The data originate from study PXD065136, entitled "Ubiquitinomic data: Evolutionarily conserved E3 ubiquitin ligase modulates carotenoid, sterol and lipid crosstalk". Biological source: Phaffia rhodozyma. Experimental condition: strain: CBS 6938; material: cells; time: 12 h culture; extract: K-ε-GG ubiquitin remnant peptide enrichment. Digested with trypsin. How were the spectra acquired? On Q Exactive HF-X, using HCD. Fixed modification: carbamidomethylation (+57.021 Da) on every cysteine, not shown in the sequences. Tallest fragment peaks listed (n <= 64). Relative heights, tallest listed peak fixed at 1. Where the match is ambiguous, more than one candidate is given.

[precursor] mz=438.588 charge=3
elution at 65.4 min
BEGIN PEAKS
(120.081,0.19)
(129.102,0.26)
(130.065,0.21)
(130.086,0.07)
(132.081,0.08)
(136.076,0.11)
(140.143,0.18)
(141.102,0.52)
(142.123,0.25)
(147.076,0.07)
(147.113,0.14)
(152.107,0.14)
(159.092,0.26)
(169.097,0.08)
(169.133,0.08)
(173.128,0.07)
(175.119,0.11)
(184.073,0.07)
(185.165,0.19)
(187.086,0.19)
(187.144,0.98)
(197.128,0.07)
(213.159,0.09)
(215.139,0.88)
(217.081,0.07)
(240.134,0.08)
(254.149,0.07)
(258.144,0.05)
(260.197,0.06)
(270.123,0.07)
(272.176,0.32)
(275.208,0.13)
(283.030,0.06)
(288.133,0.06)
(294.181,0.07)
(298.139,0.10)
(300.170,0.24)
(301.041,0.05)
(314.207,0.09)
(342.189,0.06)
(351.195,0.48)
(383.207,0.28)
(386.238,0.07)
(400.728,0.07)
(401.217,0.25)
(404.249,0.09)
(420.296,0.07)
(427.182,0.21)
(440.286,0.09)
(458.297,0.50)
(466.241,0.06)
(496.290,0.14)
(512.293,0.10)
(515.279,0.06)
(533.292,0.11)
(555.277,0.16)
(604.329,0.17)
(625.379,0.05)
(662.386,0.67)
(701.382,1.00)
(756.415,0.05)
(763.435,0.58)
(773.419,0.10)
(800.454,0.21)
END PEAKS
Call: LWTLVPAEEKK (0.99)
Formula: C62H100N14O17
Calculated mass: 1312.7391 Da
Intensity explained: 40%
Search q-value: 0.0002
Protein match: 60s ribosomal protein l28 (A0A0F7SY71)
Measured neutral mass: 1312.742 Da
Residues the ladder does not order: L1-W2
Interpreted peaks:
y1-H2O+: 129.102
y1-NH3+: 130.086
y1+: 147.113
imm W: 159.092
y4-H2O++: 258.144
a2+: 272.176
y2+: 275.208
int. PAE: 298.139
b2+: 300.170
int. TLV: 314.207
y6-H2O++: 342.189
y6++: 351.195
b3-H2O+: 383.207
y3-H2O+: 386.238
y7++: 400.728
b3+: 401.217
y3+: 404.249
int. PAEE: 427.182
b4-H2O+: 496.290
y4-H2O+: 515.279
y4+: 533.292
int. PAEEK: 555.277
y5+: 604.329
y6+: 701.382
y7+: 800.454